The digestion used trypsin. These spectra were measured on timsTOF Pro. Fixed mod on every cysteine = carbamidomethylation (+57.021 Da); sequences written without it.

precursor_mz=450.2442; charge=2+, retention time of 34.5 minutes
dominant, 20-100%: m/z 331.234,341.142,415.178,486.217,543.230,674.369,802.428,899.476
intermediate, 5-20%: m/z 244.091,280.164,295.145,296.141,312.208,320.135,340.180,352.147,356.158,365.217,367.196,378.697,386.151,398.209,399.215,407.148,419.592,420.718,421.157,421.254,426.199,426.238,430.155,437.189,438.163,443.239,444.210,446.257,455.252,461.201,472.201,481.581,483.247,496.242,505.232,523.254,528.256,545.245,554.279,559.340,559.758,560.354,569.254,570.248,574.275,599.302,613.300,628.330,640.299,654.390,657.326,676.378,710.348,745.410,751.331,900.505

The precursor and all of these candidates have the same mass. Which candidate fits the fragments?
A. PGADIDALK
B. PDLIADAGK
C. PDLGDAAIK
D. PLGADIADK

A, peptide PGADIDALK.

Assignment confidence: very high
Fragment ions: 331.234: y3; 446.257: y4; 559.340: y5; 674.369: y6; 745.410: y7; 802.428: y8; 341.142: b4; 569.254: b6; 640.299: b7; 899.476: precursor; 244.091: GAD internal; 415.178: ADID internal